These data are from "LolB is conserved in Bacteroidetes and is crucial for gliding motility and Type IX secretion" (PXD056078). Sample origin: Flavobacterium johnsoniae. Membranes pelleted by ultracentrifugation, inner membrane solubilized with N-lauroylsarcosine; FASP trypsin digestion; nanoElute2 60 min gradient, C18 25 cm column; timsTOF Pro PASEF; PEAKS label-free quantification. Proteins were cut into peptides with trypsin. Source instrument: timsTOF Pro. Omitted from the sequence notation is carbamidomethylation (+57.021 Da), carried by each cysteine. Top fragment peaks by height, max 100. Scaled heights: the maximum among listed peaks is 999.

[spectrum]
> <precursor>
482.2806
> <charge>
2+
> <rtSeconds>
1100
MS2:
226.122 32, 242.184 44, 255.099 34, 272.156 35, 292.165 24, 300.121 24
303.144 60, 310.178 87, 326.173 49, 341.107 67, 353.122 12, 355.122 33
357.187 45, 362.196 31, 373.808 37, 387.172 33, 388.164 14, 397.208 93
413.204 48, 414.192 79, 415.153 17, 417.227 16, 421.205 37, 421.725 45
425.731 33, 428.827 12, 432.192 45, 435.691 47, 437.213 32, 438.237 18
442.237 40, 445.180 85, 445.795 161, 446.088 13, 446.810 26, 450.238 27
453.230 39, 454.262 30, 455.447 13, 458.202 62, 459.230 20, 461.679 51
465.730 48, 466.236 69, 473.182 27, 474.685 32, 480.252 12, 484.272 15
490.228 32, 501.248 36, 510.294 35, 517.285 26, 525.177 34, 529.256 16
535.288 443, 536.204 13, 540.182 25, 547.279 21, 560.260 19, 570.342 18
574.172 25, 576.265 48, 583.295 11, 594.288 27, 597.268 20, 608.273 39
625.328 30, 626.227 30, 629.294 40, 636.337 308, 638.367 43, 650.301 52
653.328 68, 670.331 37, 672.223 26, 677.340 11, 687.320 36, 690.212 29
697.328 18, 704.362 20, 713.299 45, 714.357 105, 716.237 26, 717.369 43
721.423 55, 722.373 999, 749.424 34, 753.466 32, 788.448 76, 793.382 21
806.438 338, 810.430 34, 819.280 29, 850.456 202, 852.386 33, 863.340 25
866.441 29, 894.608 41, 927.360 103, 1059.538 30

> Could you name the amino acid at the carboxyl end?
That is lysine (K).

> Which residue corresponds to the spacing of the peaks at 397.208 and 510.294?
It works out to 113.086, which fits leucine or isoleucine (L/I) (residue mass 113.084).

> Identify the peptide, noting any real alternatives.
IKPDISYK, probability 99%

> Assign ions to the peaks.
242.184 is b(2), 292.165 is y(2)-H2O, 310.178 is y(2), 326.173 is internal PDI, 397.208 is y(3), 413.204 is internal PDIS, 417.227 is y(7)-NH3^2+, 425.731 is y(7)^2+, 454.262 is b(4), 510.294 is y(4), 576.265 is internal PDISY, 625.328 is y(5), 704.362 is y(6)-H2O, 722.373 is y(6), 850.456 is y(7)

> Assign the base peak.
Identity of m/z 722.373: y(6) - the last 6 residues (PDISYK), charge 1+.

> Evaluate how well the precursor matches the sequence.
The theoretical m/z is 482.2791, which gives an error of +3.1 ppm.

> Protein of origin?
Glucosamine-6-phosphate deaminase (nagB, A0A1M5IBR7), residues 31 to 38.